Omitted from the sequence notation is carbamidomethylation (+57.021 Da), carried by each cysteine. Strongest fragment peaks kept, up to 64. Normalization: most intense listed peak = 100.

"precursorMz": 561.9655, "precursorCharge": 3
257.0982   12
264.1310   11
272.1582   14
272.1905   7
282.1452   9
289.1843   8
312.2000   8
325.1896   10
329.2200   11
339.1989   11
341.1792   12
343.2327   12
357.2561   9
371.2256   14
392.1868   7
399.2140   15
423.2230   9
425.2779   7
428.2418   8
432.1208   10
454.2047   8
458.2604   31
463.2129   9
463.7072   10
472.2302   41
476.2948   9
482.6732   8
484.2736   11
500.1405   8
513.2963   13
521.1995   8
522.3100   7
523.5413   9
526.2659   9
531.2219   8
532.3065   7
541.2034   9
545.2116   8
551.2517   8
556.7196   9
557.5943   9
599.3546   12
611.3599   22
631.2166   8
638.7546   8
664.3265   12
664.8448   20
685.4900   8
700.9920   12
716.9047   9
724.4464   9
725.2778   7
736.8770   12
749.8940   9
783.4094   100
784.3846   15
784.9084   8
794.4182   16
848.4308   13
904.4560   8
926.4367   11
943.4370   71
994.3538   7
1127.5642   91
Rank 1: VSGLTVAICGDVLHSR
Posterior probability: 90%
Mods: only the fixed ones
Chemical formula: C71H122N22O23S
Monoisotopic mass: 1682.8774 Da
Mass error: -1.6 ppm
Cleavages seen: 6 of 15
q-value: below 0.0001
Residues whose order the peaks leave open: V1-T5, A7-I8, G10-D11, V12-L13, H14-R16
Peak assignments: 783.41 -> y7 | 1127.56 -> y10 | 943.44 -> y8 | 472.23 -> y8²⁺ | 458.26 -> b5 | 611.36 -> y5 | 784.38 -> y15-NH3²⁺ | 399.21 -> y3 | 371.23 -> internal GLTV | 272.16 -> internal GLT | 339.20 -> b4-H2O | 463.71 -> y8-NH3²⁺ | 463.21 -> y8-H2O²⁺

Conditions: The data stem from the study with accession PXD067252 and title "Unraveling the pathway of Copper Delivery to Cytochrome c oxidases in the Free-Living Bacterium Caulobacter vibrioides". Derived from Caulobacter vibrioides NA1000. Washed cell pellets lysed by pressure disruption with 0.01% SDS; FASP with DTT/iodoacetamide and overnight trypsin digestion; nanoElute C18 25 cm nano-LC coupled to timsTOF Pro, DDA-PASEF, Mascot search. Experimental condition: strain: NA1000; material: whole cells. Digestion of the proteins employed trypsin. The peptides were measured on timsTOF Pro.